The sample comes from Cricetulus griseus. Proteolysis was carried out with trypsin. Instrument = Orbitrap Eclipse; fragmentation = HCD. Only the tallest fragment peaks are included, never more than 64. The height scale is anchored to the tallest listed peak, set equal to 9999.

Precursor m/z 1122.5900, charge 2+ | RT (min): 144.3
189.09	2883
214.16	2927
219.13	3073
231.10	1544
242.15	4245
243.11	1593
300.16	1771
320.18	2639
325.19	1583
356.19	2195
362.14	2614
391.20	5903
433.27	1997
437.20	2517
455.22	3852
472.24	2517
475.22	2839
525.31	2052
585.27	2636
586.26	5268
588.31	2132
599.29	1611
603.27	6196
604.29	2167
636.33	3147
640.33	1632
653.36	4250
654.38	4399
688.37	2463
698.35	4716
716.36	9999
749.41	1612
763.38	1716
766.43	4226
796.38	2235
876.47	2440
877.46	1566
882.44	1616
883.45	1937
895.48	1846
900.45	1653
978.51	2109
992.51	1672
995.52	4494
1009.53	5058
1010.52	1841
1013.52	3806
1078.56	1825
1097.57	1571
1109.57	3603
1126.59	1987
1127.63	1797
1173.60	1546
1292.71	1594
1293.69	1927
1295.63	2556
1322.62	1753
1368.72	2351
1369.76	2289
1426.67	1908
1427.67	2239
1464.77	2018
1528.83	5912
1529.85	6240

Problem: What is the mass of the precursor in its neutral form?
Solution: With 1.00728 as the proton mass, (m/z − 1.00728) × 2 = 2243.165 Da.

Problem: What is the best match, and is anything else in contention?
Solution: QLTEMLPSILNQLGADSLTSL - confident

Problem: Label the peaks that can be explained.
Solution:
  716.36 b6
  1529.85 y15 isotope
  1528.83 y15
  586.26 b5-NH3
  698.35 b6-H2O
  995.52 b9-H2O
  653.36 internal-PSILNQ
  242.15 b2
  455.22 b4-NH3
  1013.52 b9
  219.13 y2
  214.16 a2
  189.09 internal-TS
  475.22 internal-LTEM
  320.18 y3
  585.27 b5-H2O
  362.14 internal-TEM
  472.24 b4
  688.37 a6
  876.47 y9
  1368.72 b12
  796.38 b7-NH3
  356.19 internal-LNQ
  525.31 internal-PSILN
  1464.77 b13-NH3
  433.27 y4
  763.38 y8
  900.45 b8
  882.44 b8-H2O
  243.11 internal-NQ
  325.19 b3-H2O
  231.10 internal-TE

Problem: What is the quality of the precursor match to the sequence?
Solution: The computed m/z is 1122.5932; the error is therefore -2.9 ppm.